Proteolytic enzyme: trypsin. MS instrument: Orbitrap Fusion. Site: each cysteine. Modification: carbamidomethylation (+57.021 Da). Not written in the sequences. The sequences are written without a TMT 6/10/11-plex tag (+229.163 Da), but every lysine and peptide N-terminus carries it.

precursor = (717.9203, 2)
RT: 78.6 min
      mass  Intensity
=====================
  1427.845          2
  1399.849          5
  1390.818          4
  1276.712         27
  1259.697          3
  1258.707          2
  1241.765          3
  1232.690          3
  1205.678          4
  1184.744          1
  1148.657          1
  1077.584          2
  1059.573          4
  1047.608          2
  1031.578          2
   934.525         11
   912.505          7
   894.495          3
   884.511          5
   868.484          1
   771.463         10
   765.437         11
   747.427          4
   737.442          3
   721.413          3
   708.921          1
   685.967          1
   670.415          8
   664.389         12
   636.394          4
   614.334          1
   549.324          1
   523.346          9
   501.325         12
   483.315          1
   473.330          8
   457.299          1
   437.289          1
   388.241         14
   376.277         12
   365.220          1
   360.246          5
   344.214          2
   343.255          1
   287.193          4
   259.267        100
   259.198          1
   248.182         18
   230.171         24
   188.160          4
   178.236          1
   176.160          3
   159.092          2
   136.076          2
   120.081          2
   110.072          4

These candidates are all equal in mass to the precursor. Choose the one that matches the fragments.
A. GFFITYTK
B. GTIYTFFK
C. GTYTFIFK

Option B. Matched ions (b and y): 4 for A, 14 for B and 8 for C.

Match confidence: near certain, 99%
Ions assigned:
mz,ion
120.081,immonium F
136.076,immonium Y
230.171,tag ion
259.198,a1
287.193,b1
360.246,a2
376.277,y1
388.241,b2
473.330,a3
483.315,b3-18
501.325,b3
523.346,y2
636.394,a4
664.389,b4
670.415,y3
708.921,parent-18(2+)
737.442,a5
747.427,b5-18
765.437,b5
771.463,y4
884.511,a6
894.495,b6-18
912.505,b6
934.525,y5
1031.578,a7
1047.608,y6
1059.573,b7
1148.657,y7